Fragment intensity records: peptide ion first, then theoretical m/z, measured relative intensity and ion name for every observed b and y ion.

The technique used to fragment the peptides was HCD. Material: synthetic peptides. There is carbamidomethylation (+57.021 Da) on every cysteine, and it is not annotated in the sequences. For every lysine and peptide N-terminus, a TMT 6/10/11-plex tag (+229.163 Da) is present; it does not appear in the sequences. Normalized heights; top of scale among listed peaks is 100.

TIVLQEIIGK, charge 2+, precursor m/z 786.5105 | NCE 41
[331.218, 92][b1] [376.276, 27][y1] [433.297, 72][y2] [444.302, 100][b2] [543.370, 96][b3]
[546.381, 48][y3] [656.454, 45][b4] [659.465, 26][y4] [784.513, 32][b5] [788.508, 19][y5]
[913.556, 52][b6] [916.567, 17][y6] [1026.640, 18][b7] [1029.651, 18][y7] [1128.719, 8][y8]
[1139.724, 4][b8] [1241.803, 4][y9]

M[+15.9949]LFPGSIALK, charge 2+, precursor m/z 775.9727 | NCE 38
[376.276, 44][y1] [377.206, 28][b1] [457.797, 4][y7^2] [489.360, 26][y2] [490.290, 21][b2]
[531.331, 3][y8^2] [560.397, 35][y3] [637.358, 26][b3] [673.481, 12][y4] [760.513, 8][y5]
[791.432, 1][b5] [817.534, 11][y6] [878.464, 3][b6] [914.587, 100][y7] [991.548, 2][b7]
[1061.656, 18][y8] [1174.740, 9][y9]

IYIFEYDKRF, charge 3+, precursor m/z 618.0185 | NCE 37
[166.086, 3][y1] [322.187, 2][y2] [340.226, 100][y3^2] [343.254, 24][b1] [397.740, 2][y4^2]
[479.271, 20][y5^2] [506.318, 38][b2] [543.793, 3][y6^2] [619.402, 51][b3] [673.869, 7][y8^2]
[679.445, 13][y3] [755.401, 29][y9^2] [765.934, 7][b8^2] [766.470, 26][b4] [794.472, 3][y4]
[895.513, 27][b5] [957.536, 4][y5] [1058.576, 4][b6] [1086.578, 7][y6] [1173.603, 37][b7]
[1233.646, 10][y7] [1346.731, 5][y8] [1509.794, 3][y9]

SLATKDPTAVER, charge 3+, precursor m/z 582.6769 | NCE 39
[175.119, 33][y1] [304.162, 2][y2] [317.202, 10][b1] [403.230, 2][y3] [430.286, 7][b2]
[474.267, 3][y4] [480.318, 7][b5^2] [501.323, 7][b3] [537.832, 100][b6^2] [575.315, 1][y5]
[586.358, 1][b7^2] [602.371, 4][b4] [636.882, 13][b8^2] [672.367, 94][y6] [715.414, 3][y11^2]
[721.935, 5][b10^2] [786.456, 7][b11^2]

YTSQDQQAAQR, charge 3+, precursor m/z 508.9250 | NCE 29
[175.119, 30][y1] [303.178, 19][y2] [374.215, 49][y3] [445.252, 100][y4] [494.281, 93][b2]
[573.310, 77][y5] [581.313, 45][b3] [701.369, 54][y6] [709.372, 31][b4] [816.396, 69][y7]
[824.399, 25][b5] [944.454, 10][y8] [952.457, 6][b6]

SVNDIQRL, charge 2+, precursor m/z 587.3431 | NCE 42
[132.102, 2][y1] [288.203, 5][y2] [317.202, 13][b1] [416.271, 38][b2] [521.796, 6][b7^2]
[529.346, 35][y4] [530.314, 16][b3] [645.341, 100][b4] [758.425, 18][b5] [857.484, 4][y7]
[886.483, 7][b6]

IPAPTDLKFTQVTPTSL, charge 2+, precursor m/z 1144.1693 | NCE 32
[219.134, 2][y2] [320.182, 2][y3] [343.254, 100][b1] [417.234, 23][y4] [440.307, 3][b2]
[511.344, 13][b3] [518.282, 10][y5] [647.910, 4][b8^2] [721.445, 4][b9^2] [771.968, 5][b10^2]
[824.472, 11][b6] [835.998, 17][b11^2] [885.532, 27][b12^2] [889.001, 2][y14^2] [936.056, 46][b13^2]
[937.556, 1][b7] [973.046, 8][y16^2] [1035.106, 4][b15^2] [1078.622, 4][b16^2] [1294.813, 1][b8]
[1350.783, 1][y10] [1441.882, 1][b9] [1463.867, 4][y11] [1670.988, 1][b11] [1770.057, 1][b12]
[1776.995, 2][y14] [1945.084, 4][y16]

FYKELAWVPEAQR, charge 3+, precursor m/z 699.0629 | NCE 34
[175.119, 34][y1] [300.659, 3][y5^2] [303.178, 4][y2] [374.215, 30][y3] [377.239, 16][b1]
[443.233, 3][y7^2] [449.284, 9][b3^2] [503.257, 4][y4] [513.805, 49][b4^2] [540.302, 9][b2]
[570.347, 41][b5^2] [600.310, 54][y5] [605.865, 68][b6^2] [698.905, 44][b7^2] [699.378, 100][y6]
[748.439, 22][b8^2] [778.443, 4][y11^2] [859.975, 10][y12^2] [861.487, 3][b10^2] [885.458, 24][y7]
[897.560, 2][b3] [956.495, 24][y8] [961.035, 3][b12^2] [1026.602, 6][b4] [1069.579, 16][y9]
[1139.687, 7][b5] [1198.621, 12][y10] [1210.724, 11][b6] [1396.803, 3][b7] [1495.871, 2][b8]

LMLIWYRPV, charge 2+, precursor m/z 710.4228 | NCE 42
[215.139, 50][y2] [343.254, 56][b1] [371.240, 15][y3] [474.295, 62][b2] [587.379, 89][b3]
[603.357, 15][b7^2] [700.463, 100][b4] [720.383, 14][y5] [833.467, 14][y6] [886.542, 20][b5]
[946.551, 14][y7] [1077.591, 18][y8]